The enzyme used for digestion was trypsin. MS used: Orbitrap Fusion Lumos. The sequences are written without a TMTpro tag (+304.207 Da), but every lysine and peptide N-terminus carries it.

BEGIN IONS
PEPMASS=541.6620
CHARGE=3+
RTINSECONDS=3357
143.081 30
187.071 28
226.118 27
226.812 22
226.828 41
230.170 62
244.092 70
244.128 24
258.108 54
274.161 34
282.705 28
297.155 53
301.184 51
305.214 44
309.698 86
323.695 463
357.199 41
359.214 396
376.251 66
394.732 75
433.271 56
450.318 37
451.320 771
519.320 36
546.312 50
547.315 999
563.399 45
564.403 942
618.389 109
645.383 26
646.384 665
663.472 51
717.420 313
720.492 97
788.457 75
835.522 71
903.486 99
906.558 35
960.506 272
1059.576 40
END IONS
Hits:
1) AGNVAADGVIK 99%
Modifications: only the fixed ones | Chemical formula: C59[13C]14H125N15[15N]4O21 | Error: -0.4 ppm | Bonds covered: 10 of 10 | Order taken from the database: none
Fragment annotation: 143.081 is AA internal, 187.071 is AD internal, 244.092 is ADG internal, 258.108 is AAD internal, 282.705 is y(2)++, 305.214 is whole tag, 376.251 is b(1), 433.271 is b(2), 451.320 is y(1), 519.320 is a(3), 547.315 is b(3), 564.403 is y(2), 618.389 is a(4), 646.384 is b(4), 663.472 is y(3), 717.420 is b(5), 720.492 is y(4), 788.457 is b(6), 835.522 is y(5), 903.486 is b(7), 906.558 is y(6), 960.506 is b(8), 1059.576 is b(9)